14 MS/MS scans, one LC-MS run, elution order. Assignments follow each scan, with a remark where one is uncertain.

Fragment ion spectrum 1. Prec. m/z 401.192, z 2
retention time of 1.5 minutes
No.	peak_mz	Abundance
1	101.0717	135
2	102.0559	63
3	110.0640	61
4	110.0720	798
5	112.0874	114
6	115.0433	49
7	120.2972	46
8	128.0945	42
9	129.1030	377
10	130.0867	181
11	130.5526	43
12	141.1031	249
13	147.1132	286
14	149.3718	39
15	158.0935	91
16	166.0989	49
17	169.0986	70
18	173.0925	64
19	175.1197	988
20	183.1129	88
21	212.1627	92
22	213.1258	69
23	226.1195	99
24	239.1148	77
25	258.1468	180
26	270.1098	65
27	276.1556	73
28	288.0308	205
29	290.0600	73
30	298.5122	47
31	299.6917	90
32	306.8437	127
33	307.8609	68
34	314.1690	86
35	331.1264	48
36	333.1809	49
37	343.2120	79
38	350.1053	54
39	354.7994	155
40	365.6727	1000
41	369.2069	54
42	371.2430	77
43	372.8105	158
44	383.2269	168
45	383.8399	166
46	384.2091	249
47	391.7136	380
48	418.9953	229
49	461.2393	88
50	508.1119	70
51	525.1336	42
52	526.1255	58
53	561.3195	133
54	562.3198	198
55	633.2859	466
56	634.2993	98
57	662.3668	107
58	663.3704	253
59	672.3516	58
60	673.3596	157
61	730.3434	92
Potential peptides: {"APGDQGEK": 0.99}
Formula: C32H52N10O14
Matched intensity: 35%
Annotation: 147.1132 -> y1; 276.1556 -> y2; 333.1809 -> y3; 461.2393 -> y4; 633.2859 -> y6; 730.3434 -> y7; 365.6727 -> y7 2+; 169.0986 -> b2; 226.1195 -> b3; 129.1030 -> y1-H2O; 130.0867 -> y1-NH3; 258.1468 -> y2-H2O; 141.1031 -> a2; 270.1098 -> PGD internal; 101.0717 -> immonium Q; 102.0559 -> immonium E

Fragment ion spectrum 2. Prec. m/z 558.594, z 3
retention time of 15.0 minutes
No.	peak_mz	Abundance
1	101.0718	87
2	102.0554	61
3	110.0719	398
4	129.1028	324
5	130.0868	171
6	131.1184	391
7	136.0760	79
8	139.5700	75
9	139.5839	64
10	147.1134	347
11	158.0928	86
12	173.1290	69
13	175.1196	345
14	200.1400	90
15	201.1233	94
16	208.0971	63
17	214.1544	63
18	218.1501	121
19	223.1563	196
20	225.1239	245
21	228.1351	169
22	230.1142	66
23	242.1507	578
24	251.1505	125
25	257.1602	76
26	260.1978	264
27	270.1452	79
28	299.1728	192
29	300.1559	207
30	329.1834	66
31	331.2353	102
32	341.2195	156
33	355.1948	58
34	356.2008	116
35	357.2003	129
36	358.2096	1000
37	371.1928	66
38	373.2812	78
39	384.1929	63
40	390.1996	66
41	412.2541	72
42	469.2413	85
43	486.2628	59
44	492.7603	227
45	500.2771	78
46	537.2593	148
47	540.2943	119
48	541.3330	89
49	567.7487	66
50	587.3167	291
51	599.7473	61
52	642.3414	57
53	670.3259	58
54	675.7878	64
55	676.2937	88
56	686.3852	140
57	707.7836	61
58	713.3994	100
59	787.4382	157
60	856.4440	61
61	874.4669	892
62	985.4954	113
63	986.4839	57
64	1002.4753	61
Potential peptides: {"HIQQYHM(ox)EDSEIK": 0.90}
Formula: C71H108N20O25S
Matched intensity: 23%
Annotation: 147.1134 -> y1; 260.1978 -> y2; 251.1505 -> b2; 670.3259 -> b5; 599.7473 -> b9 2+; 707.7836 -> b11 2+; 129.1028 -> y1-H2O; 130.0868 -> y1-NH3; 223.1563 -> a2; 537.2593 -> precursor-CH4SO 3+; 101.0718 -> immonium Q; 102.0554 -> immonium E; 110.0719 -> immonium H; 136.0760 -> immonium Y

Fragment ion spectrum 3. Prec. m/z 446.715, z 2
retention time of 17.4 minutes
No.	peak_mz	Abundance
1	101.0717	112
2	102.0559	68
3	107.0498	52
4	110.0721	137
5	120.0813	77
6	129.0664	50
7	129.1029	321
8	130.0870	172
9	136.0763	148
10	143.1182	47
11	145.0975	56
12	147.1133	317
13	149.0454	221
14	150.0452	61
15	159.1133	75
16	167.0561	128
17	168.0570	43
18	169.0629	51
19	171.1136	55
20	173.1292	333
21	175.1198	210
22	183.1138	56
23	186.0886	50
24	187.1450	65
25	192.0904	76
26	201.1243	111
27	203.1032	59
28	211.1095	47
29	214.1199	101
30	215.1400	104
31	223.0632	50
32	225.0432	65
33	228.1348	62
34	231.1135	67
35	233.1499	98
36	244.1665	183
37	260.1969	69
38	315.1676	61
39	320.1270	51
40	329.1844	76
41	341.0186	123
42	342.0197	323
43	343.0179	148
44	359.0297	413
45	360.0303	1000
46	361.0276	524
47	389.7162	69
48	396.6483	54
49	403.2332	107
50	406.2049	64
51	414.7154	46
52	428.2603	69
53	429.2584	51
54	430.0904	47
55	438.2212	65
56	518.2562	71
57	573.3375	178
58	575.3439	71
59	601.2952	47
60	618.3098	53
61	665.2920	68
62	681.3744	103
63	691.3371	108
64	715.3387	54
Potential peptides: {"LNM(ox)DLDR": 0.90}
Formula: C35H61N11O14S
Matched intensity: 9%
Annotation: 175.1198 -> y1; 403.2332 -> y3; 518.2562 -> y4; 665.2920 -> y5; 228.1348 -> b2; 601.2952 -> y5-CH4SO; 715.3387 -> y6-CH4SO; 211.1095 -> b2-NH3; 414.7154 -> precursor-CH4SO 2+

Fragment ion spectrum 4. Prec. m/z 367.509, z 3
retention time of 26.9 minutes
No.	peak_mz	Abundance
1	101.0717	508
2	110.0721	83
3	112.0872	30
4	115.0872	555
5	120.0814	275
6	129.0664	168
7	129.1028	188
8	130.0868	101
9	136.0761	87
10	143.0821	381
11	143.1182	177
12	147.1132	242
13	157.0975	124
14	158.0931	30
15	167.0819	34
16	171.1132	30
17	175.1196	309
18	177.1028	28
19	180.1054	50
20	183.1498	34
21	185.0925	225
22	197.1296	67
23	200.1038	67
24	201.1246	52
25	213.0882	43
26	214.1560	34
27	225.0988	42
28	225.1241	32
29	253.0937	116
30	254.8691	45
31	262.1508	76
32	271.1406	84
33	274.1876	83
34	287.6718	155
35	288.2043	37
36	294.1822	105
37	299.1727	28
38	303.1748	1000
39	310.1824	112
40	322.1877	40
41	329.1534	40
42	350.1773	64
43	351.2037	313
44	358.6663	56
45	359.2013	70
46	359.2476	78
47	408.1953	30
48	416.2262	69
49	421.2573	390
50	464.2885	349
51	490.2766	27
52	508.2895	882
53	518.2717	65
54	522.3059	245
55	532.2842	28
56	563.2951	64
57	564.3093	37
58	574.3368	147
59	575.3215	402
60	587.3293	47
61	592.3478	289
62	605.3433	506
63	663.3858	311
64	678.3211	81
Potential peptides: {"GLDHDFGPSR": 0.90}
Formula: C47H69N15O16
Matched intensity: 14%
Annotation: 175.1196 -> y1; 262.1508 -> y2; 359.2013 -> y3; 180.1054 -> y3 2+; 416.2262 -> y4; 563.2951 -> y5; 678.3211 -> y6; 408.1953 -> y7 2+; 171.1132 -> b2; 158.0931 -> y1-NH3; 200.1038 -> y4-NH3 2+; 143.1182 -> a2; 110.0721 -> immonium H; 112.0872 -> immonium R-NH3; 120.0814 -> immonium F
Another precursor seems to contribute: AAQLGFK (2+, m/z 367.72): 143.0821 -> b2; 147.1132 -> y1; 271.1406 -> b3; 294.1822 -> y2; 351.2037 -> y3; 464.2885 -> y4; 592.3478 -> y5; 663.3858 -> y6

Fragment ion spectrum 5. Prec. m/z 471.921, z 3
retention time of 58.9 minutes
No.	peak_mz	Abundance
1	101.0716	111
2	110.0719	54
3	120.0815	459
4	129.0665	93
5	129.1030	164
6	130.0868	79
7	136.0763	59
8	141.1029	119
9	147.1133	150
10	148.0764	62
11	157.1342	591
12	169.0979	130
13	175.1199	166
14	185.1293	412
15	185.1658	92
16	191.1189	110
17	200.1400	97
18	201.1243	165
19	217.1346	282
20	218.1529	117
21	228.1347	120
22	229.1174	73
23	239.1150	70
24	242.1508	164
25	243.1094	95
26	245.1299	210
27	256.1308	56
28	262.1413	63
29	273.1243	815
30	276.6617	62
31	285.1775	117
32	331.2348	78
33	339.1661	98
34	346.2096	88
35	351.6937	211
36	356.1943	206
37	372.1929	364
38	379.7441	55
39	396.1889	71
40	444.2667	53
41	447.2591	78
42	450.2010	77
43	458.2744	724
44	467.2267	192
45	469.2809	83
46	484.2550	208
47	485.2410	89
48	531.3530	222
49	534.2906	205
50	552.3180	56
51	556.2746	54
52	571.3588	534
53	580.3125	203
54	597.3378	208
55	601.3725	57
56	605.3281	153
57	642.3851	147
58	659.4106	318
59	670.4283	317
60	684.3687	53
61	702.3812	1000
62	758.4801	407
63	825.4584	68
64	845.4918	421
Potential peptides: {"FADLAASHLEAIR": 0.60, "something else": 0.40}
Annotation: 175.1199 -> y1; 601.3725 -> y5; 825.4584 -> y7; 191.1189 -> a2; 110.0719 -> immonium H; 120.0815 -> immonium F
Another precursor seems to contribute: GALQNIIPASTGAAK (3+, m/z 471.27): 129.0665 -> b2; 147.1133 -> y1; 242.1508 -> b3; 346.2096 -> y4; 447.2591 -> y5; 484.2550 -> b5; 534.2906 -> y6; 597.3378 -> b6; 605.3281 -> y7; 702.3812 -> y8

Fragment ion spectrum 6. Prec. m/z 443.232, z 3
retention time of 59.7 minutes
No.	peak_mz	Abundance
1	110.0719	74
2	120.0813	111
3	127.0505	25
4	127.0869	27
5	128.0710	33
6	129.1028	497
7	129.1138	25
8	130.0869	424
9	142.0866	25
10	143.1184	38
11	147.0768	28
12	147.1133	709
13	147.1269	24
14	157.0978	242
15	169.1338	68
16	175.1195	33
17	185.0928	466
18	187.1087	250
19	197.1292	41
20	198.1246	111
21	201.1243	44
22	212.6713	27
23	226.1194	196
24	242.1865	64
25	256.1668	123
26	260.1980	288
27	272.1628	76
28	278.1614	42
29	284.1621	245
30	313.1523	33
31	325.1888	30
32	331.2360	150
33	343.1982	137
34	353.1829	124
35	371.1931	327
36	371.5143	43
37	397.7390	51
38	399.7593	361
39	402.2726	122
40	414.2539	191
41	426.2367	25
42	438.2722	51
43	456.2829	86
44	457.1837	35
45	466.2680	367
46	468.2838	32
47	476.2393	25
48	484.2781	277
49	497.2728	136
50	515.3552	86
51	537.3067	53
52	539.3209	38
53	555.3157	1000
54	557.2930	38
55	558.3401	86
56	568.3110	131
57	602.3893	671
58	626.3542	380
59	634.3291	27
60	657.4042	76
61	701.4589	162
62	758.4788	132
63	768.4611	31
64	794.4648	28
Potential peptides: {"DVDGFHVINVGR": 0.90}
Formula: C58H90N18O18
Matched intensity: 8%
Annotation: 175.1195 -> y1; 558.3401 -> y5; 657.4042 -> y6; 794.4648 -> y7; 397.7390 -> y7 2+; 557.2930 -> y10 2+; 187.1087 -> a2; 110.0719 -> immonium H; 120.0813 -> immonium F; 129.1138 -> immonium R

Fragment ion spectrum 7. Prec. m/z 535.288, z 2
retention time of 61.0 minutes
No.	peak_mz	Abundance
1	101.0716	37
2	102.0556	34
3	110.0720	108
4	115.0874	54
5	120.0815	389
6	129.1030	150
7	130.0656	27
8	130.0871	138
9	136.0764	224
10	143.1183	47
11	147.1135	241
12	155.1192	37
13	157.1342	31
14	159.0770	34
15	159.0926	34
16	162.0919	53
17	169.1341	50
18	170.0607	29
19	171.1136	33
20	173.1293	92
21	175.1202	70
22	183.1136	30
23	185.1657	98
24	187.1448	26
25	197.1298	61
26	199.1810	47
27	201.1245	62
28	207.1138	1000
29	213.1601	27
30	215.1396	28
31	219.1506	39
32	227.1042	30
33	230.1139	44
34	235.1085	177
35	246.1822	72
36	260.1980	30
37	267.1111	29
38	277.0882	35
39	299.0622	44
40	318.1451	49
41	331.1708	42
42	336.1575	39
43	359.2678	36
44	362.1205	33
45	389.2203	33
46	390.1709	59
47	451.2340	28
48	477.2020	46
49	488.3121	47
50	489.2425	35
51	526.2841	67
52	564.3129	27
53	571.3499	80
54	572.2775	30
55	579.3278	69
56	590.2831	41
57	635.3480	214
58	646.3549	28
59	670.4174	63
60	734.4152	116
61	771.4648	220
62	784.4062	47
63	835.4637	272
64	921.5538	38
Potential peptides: {"SFTVM(ox)ELVK": 0.99}
Formula: C48H80N10O15S
Matched intensity: 70%
Annotation: 147.1135 -> y1; 246.1822 -> y2; 359.2678 -> y3; 488.3121 -> y4; 635.3480 -> y5; 734.4152 -> y6; 835.4637 -> y7; 235.1085 -> b2; 336.1575 -> b3; 129.1030 -> y1-H2O; 130.0871 -> y1-NH3; 571.3499 -> y5-CH4SO; 670.4174 -> y6-CH4SO; 771.4648 -> y7-CH4SO; 318.1451 -> b3-H2O; 207.1138 -> a2; 526.2841 -> precursor-H2O 2+; 173.1293 -> TV-CO internal; 183.1136 -> TV-H2O internal; 185.1657 -> LV-CO internal; 201.1245 -> TV internal; 213.1601 -> LV internal; 277.0882 -> M(ox)E internal; 390.1709 -> M(ox)EL internal; 477.2020 -> TVM(ox)E internal; 489.2425 -> VM(ox)EL internal; 102.0556 -> immonium E; 120.0815 -> immonium F

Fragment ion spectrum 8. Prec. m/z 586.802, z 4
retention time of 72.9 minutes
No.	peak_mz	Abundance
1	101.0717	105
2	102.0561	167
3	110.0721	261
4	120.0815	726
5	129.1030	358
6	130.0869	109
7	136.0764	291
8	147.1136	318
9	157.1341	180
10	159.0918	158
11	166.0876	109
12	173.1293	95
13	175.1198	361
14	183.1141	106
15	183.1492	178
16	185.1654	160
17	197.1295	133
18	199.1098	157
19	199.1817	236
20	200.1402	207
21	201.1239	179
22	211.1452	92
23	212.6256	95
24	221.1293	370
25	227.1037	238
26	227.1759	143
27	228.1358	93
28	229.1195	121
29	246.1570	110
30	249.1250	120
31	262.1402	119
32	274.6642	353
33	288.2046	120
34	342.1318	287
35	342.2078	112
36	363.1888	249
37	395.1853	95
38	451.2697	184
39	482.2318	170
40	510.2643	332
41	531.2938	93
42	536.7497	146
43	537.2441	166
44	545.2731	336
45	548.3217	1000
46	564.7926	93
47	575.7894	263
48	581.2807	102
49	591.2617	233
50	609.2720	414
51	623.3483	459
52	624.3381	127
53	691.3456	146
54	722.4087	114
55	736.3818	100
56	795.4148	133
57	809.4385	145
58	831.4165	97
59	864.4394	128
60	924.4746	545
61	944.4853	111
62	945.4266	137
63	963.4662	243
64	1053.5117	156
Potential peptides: {"WAHLDIAGVM(ox)TNKDEVPYLR": 0.90}
Formula: C105H162N28O31S
Matched intensity: 26%
Annotation: 175.1198 -> y1; 288.2046 -> y2; 451.2697 -> y3; 548.3217 -> y4; 274.6642 -> y4 2+; 691.3456 -> y11 2+; 395.1853 -> b3; 736.3818 -> b6; 864.4394 -> b8; 531.2938 -> y4-NH3; 228.1358 -> AGV internal; 102.0561 -> immonium E; 110.0721 -> immonium H; 136.0764 -> immonium Y; 159.0918 -> immonium W

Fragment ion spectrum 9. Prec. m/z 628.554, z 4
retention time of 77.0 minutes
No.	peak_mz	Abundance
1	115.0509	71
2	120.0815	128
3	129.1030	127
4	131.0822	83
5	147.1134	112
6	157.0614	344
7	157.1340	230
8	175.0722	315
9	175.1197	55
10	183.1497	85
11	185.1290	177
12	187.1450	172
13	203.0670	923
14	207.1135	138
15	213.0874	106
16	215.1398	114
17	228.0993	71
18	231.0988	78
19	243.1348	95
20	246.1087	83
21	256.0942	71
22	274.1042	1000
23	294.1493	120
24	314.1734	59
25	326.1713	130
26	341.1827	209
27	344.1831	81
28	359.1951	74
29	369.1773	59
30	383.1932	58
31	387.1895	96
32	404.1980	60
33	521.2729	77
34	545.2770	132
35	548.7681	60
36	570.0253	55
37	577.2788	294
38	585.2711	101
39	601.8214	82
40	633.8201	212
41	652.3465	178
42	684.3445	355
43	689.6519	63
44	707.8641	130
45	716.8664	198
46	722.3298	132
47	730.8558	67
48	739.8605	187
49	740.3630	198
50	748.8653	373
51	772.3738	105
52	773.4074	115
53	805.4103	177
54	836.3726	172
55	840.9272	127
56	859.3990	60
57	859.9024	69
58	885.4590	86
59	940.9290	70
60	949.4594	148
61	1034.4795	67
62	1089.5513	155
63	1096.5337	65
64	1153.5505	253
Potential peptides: {"SFPLWYEEALKDEEERAQDR": 0.90}
Formula: C111H163N29O38
Matched intensity: 10%
Annotation: 175.1197 -> y1; 859.3990 -> y14 2+; 940.9290 -> y15 2+; 689.6519 -> y16 3+; 570.0253 -> y18 4+; 740.3630 -> b12 2+; 314.1734 -> y5-H2O 2+; 1034.4795 -> b8-H2O; 207.1135 -> a2; 120.0815 -> immonium F; 859.9024 -> y14 2+ iso1
Another precursor seems to contribute: SDALETLGFLNHYQM(ox)K (3+, m/z 628.31): 147.1134 -> y1; 203.0670 -> b2; 274.1042 -> b3; 294.1493 -> y2; 387.1895 -> b4; 585.2711 -> y4; 722.3298 -> y5; 836.3726 -> y6; 949.4594 -> y7; 1153.5505 -> y9

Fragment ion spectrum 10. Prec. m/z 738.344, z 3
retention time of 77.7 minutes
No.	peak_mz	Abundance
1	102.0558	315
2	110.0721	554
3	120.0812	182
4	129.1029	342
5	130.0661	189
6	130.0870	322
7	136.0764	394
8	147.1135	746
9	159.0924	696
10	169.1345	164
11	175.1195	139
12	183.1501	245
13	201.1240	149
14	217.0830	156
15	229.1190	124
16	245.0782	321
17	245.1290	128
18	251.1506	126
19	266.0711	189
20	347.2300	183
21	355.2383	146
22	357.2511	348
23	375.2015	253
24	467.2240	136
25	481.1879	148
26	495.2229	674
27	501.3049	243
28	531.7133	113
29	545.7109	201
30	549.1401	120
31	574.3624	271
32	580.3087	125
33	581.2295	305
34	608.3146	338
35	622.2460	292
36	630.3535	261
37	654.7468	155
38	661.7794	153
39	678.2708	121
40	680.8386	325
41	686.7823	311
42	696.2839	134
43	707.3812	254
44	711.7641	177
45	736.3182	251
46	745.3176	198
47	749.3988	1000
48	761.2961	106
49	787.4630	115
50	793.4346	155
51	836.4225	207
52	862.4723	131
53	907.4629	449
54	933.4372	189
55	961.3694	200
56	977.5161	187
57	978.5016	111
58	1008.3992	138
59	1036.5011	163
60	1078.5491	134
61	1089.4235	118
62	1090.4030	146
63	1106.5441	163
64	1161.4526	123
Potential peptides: {"VM(ox)EM(ox)ADGIEVEDLPQFTTR": 0.90}
Formula: C93H149N23O35S2
Matched intensity: 16%
Annotation: 175.1195 -> y1; 749.3988 -> y6; 375.2015 -> y6 2+; 862.4723 -> y7; 977.5161 -> y8; 1106.5441 -> y9; 1008.3992 -> b9; 102.0558 -> immonium E; 120.0812 -> immonium F

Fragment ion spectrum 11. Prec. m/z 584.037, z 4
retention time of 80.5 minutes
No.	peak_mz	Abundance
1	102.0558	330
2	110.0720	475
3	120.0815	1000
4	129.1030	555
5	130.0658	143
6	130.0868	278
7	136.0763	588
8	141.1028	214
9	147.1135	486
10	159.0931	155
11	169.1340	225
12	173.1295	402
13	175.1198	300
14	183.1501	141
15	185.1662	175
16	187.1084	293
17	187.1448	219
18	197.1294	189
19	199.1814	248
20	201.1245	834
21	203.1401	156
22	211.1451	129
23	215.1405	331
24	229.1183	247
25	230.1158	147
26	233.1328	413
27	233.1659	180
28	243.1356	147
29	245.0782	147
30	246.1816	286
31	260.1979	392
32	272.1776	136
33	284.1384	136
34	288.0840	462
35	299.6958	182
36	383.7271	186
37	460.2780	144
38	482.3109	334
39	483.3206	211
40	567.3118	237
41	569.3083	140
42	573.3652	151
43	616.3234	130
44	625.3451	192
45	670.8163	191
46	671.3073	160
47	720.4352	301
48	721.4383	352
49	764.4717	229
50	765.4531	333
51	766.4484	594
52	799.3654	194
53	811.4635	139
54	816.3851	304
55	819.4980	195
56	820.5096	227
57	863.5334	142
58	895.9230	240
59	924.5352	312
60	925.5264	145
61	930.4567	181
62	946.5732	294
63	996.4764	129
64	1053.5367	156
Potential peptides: {"M(ox)LDVLEYIHENEYVHGDIK": 0.60, "something else": 0.40}
Annotation: 147.1135 -> y1; 260.1979 -> y2; 569.3083 -> y5; 670.8163 -> y11 2+; 129.1030 -> y1-H2O; 130.0868 -> y1-NH3; 197.1294 -> b2-CH4SO; 233.1328 -> a2; 102.0558 -> immonium E; 110.0720 -> immonium H; 136.0763 -> immonium Y

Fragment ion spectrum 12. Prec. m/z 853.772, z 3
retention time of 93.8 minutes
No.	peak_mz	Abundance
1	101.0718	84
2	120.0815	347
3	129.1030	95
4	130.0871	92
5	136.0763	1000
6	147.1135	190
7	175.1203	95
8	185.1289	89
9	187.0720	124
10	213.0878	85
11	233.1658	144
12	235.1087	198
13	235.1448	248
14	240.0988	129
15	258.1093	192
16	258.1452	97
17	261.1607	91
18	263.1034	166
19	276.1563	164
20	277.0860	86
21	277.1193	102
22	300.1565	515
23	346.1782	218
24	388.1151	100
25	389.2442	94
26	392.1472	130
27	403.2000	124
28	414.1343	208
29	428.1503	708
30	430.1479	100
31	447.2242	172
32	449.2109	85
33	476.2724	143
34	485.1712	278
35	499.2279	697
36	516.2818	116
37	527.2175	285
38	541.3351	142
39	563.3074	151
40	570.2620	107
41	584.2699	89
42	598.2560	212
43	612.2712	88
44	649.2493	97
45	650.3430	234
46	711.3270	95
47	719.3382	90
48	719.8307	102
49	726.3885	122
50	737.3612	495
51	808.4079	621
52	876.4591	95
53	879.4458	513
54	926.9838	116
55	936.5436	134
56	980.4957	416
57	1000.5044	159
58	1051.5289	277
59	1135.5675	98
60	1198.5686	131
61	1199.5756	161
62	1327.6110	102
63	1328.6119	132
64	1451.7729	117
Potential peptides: {"DAIFIM(ox)TSNVASDEIAQHALQLR": 0.90}
Formula: C110H179N31O37S
Matched intensity: 16%
Annotation: 175.1203 -> y1; 936.5436 -> y8; 1451.7729 -> y13; 726.3885 -> y13 2+; 876.4591 -> y16 2+; 926.9838 -> y17 2+; 1000.5044 -> y18 2+; 187.0720 -> b2; 300.1565 -> b3; 447.2242 -> b4; 101.0718 -> immonium Q; 120.0815 -> immonium F

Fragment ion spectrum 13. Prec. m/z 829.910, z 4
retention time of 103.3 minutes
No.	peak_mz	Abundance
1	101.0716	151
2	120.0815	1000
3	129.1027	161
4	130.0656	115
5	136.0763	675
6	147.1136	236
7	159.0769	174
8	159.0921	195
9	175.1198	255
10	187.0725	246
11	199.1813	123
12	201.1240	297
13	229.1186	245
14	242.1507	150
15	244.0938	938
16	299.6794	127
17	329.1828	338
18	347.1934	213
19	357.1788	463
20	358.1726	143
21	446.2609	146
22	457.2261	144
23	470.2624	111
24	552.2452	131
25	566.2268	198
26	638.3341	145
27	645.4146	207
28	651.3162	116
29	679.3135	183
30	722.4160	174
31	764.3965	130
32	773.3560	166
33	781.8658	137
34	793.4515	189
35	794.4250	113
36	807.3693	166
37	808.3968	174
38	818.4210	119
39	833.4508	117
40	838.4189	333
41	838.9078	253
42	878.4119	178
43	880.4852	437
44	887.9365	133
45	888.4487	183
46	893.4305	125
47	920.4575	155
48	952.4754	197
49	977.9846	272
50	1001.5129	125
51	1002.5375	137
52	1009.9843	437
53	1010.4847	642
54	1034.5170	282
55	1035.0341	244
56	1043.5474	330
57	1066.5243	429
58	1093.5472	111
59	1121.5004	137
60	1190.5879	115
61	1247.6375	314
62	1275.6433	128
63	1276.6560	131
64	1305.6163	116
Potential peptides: {"AFM(ox)EALQAGADISM(ox)IGQFGVGFYSAYLVAEK": 0.90}
Formula: C151H226N34O46S2
Matched intensity: 46%
Annotation: 147.1136 -> y1; 347.1934 -> y3; 446.2609 -> y4; 722.4160 -> y6; 793.4515 -> y7; 880.4852 -> y8; 1043.5474 -> y9; 1247.6375 -> y11; 566.2268 -> b5; 679.3135 -> b6; 807.3693 -> b7; 878.4119 -> b8; 1121.5004 -> b11; 129.1027 -> y1-H2O; 130.0656 -> y2-NH3 2+; 329.1828 -> y3-H2O; 651.3162 -> a6; 244.0938 -> GAD internal; 357.1788 -> GADI internal; 101.0716 -> immonium Q; 120.0815 -> immonium F; 136.0763 -> immonium Y

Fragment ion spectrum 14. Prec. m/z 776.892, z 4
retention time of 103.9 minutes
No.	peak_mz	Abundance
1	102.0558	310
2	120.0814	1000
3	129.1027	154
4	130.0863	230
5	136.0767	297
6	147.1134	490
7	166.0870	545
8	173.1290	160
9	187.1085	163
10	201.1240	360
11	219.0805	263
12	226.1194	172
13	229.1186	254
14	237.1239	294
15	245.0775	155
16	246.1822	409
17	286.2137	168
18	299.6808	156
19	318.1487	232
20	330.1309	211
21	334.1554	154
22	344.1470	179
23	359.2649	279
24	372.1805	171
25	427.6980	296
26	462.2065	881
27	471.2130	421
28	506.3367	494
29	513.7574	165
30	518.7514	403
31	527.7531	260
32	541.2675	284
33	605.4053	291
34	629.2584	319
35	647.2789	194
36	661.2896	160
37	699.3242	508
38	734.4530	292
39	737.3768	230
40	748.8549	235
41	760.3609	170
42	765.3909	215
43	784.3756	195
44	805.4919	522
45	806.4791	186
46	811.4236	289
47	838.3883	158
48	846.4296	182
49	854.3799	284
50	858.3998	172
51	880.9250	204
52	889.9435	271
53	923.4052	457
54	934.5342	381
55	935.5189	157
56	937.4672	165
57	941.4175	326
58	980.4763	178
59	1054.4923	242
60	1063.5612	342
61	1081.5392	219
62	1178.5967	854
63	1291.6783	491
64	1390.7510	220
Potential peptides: {"VM(ox)AHSSPQSILDDVAM(ox)VLDEEAEVFIVK": 0.99}
Formula: C135H218N32O47S2
Matched intensity: 69%
Annotation: 147.1134 -> y1; 246.1822 -> y2; 359.2649 -> y3; 506.3367 -> y4; 605.4053 -> y5; 734.4530 -> y6; 805.4919 -> y7; 934.5342 -> y8; 1063.5612 -> y9; 1178.5967 -> y10; 1291.6783 -> y11; 1390.7510 -> y12; 318.1487 -> b3; 854.3799 -> b8; 427.6980 -> b8 2+; 941.4175 -> b9; 471.2130 -> b9 2+; 1054.4923 -> b10; 527.7531 -> b10 2+; 699.3242 -> b13 2+; 748.8549 -> b14 2+; 784.3756 -> b15 2+; 129.1027 -> y1-H2O; 130.0863 -> y1-NH3; 923.4052 -> b9-H2O; 462.2065 -> b9-H2O 2+; 518.7514 -> b10-H2O 2+; 173.1290 -> SI-CO internal; 201.1240 -> SI internal; 219.0805 -> M(ox)A internal; 226.1194 -> PQ internal; 229.1186 -> LD internal; 245.0775 -> DE internal; 330.1309 -> DDV internal; 344.1470 -> LDD internal; 102.0558 -> immonium E; 120.0814 -> immonium F

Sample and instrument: The sample material stems from Homo sapiens. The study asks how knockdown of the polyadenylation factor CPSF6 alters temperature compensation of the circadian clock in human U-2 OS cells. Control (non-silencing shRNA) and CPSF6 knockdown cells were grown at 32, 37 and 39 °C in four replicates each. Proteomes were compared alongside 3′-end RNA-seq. Sample conditions: strain: U-2 OS; material: cells. Protease: trypsin. Fragmentation was carried out by HCD, with Q Exactive HF as the instrument.